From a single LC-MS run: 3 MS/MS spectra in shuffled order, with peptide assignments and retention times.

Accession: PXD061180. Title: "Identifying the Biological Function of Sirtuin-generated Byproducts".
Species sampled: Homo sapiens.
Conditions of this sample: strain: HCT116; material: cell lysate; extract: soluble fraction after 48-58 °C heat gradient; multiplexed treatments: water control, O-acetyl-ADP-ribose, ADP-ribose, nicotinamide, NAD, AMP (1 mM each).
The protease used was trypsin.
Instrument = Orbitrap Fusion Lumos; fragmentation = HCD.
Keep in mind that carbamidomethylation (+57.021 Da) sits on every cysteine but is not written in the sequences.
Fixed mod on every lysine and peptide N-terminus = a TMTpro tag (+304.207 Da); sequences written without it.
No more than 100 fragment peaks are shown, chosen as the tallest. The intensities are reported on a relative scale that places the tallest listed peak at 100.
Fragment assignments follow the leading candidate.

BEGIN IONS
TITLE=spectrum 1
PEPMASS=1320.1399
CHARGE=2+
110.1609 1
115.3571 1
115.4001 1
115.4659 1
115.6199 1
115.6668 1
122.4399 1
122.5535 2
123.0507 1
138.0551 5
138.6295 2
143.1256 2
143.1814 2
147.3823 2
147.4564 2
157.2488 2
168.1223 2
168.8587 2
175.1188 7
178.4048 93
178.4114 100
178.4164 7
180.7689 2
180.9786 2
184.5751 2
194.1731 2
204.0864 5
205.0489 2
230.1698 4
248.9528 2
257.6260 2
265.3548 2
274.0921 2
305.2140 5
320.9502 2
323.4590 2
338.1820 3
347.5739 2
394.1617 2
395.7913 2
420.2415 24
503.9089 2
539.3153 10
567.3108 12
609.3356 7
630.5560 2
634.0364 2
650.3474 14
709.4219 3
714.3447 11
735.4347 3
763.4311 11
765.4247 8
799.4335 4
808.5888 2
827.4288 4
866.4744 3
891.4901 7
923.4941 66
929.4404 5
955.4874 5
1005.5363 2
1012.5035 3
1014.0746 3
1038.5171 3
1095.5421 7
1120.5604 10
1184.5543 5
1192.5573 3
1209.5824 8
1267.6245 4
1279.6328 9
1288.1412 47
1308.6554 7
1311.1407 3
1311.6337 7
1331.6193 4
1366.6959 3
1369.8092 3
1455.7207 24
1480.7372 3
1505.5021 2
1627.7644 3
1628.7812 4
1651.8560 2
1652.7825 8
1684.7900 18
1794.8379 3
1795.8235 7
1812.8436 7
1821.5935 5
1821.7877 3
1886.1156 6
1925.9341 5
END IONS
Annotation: y1 at 175.1188, y2 at 338.1820, y5 at 609.3356, y7 at 765.4247, y8 at 866.4744, y9 at 923.4941, y10 at 1038.5171, y11 at 1095.5421, y12 at 1209.5824, y13 at 1308.6554, y14 at 1455.7207, y16 at 1627.7644, y17 at 1684.7900, y18 at 1812.8436, y19 at 1925.9341, b1 at 420.2415, b2 at 567.3108, b3 at 714.3447, b4 at 827.4288, b5 at 955.4874, b6 at 1012.5035, b8 at 1184.5543, b9 at 1331.6193, y12-NH3 at 1192.5573, y18-H2O at 1794.8379, y18-NH3 at 1795.8235, b3-CH4SO at 650.3474, b4-CH4SO at 763.4311, b5-CH4SO at 891.4901, b7-CH4SO at 1005.5363, b8-CH4SO at 1120.5604, b9-CH4SO at 1267.6245, b10-CH4SO at 1366.6959, b11-CH4SO at 1480.7372, b13-CH4SO at 1652.7825, a2 at 539.3153, a4 at 799.4335, p-CH4SO 2+ at 1288.1412, p-H2O 2+ at 1311.1407, p-NH3 2+ at 1311.6337, intact tag at 305.2140, y16 M+1 at 1628.7812
Candidate: DFM[Oxidation]IQGGDFVNGDGTGVASIYR
Confidence: 0.99
tR = 67.8 min

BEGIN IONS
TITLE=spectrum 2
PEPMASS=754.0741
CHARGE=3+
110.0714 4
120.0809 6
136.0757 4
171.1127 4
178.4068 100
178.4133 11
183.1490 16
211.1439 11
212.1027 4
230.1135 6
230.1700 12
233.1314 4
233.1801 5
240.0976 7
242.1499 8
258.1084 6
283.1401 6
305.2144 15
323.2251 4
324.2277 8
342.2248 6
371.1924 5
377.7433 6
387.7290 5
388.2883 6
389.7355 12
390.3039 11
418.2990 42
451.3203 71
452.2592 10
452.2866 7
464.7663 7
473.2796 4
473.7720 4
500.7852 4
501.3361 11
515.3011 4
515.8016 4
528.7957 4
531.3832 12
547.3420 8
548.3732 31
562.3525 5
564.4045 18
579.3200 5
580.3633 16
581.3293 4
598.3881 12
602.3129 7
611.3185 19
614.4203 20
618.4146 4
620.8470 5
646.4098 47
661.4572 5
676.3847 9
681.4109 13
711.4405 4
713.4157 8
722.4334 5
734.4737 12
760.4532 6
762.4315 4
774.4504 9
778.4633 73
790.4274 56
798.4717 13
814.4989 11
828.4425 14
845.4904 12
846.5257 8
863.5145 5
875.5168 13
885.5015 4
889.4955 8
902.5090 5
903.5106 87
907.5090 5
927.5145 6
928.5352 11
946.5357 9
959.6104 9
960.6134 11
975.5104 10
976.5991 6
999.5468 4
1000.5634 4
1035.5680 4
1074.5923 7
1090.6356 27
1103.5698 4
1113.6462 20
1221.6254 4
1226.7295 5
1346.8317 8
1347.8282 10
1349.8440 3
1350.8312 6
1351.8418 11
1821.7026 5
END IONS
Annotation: y1 at 451.3203, y2 at 598.3881, y3 at 713.4157, y4 at 828.4425, y5 at 975.5104, y6 at 1103.5698, b1 at 418.2990, b2 at 531.3832, b3 at 646.4098, b5 at 814.4989, b6 at 928.5352, a1 at 390.3039, a3 at 618.4146, internal PAN at 283.1401, F immonium at 120.0809, intact tag at 305.2144
Candidate: LLDPANTQQFDDFK
Confidence: 0.99
tR = 75.5 min

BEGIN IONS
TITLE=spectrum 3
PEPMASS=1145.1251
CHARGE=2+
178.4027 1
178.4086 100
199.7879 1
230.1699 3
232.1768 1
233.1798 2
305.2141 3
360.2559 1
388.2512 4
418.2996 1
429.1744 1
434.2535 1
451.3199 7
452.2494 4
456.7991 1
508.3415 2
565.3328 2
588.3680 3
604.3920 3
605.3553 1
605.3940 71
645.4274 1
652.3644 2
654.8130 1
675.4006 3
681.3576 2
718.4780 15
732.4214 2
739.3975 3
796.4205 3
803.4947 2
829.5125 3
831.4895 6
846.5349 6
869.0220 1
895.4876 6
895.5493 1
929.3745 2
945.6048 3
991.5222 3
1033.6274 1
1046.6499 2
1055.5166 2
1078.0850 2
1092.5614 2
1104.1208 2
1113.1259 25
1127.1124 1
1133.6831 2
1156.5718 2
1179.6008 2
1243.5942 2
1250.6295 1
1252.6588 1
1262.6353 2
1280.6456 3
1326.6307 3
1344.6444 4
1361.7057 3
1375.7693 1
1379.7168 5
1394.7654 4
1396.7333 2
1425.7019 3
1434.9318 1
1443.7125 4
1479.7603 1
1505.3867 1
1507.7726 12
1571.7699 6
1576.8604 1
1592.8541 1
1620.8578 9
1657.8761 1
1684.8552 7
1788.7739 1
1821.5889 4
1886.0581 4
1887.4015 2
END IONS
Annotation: y1 at 451.3199, y2 at 508.3415, y3 at 605.3940, y4 at 718.4780, y5 at 846.5349, y6 at 945.6048, y7 at 1046.6499, y8 at 1133.6831, y10 at 1394.7654, b1 at 452.2494, b2 at 565.3328, b3 at 652.3644, b4 at 739.3975, b5 at 796.4205, b6 at 895.4876, b7 at 1055.5166, b8 at 1156.5718, b9 at 1243.5942, b10 at 1344.6444, b11 at 1443.7125, b12 at 1571.7699, b13 at 1684.8552, y3-NH3 at 588.3680, y5-NH3 at 829.5125, y13-NH3 at 1620.8578, b4-CH4SO at 675.4006, b5-CH4SO at 732.4214, b6-CH4SO at 831.4895, b7-CH4SO at 991.5222, b8-CH4SO at 1092.5614, b9-CH4SO at 1179.6008, b10-CH4SO at 1280.6456, b10-H2O at 1326.6307, b11-CH4SO at 1379.7168, b11-H2O at 1425.7019, b12-CH4SO at 1507.7726, p-CH4SO 2+ at 1113.1259, intact tag at 305.2141
Candidate: M[Oxidation]LSSGVCTSTVQLPGK
Confidence: 0.99
tR = 47.2 min